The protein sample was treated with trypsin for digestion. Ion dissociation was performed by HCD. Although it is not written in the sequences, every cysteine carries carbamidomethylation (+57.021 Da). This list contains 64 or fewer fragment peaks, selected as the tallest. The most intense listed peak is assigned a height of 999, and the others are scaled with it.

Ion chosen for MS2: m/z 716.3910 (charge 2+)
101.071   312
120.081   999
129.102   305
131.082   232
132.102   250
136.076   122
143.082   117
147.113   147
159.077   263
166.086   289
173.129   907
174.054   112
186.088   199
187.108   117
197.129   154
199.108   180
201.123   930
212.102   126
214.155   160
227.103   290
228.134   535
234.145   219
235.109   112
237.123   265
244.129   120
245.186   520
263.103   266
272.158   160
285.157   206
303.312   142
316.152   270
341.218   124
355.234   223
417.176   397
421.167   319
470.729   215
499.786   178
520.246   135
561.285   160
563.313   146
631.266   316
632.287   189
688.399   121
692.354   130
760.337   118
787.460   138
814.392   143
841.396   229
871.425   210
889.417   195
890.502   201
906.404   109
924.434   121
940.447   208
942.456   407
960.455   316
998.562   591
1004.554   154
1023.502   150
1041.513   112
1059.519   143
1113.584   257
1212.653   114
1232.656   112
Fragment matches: 132.102 y1, 245.186 y2, 201.123 b2, 272.158 b3, 632.287 b7, 889.417 b10, 960.455 b11, 1059.519 b12, 355.234 y3-H2O, 814.392 b9-H2O, 871.425 b10-H2O, 942.456 b11-H2O, 1041.513 b12-H2O, 173.129 a2, 228.134 int(GAV), 341.218 int(VQL), 101.071 imm(Q)
Candidate sequences: {"SLATSGDSLGAVQLL": "secure, 99%"}
Elemental formula: C61H106N16O23
Calculated monoisotopic mass: 1430.7617 Da
Intensity explained: 36%
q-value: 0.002
Observed mass: 1430.767 Da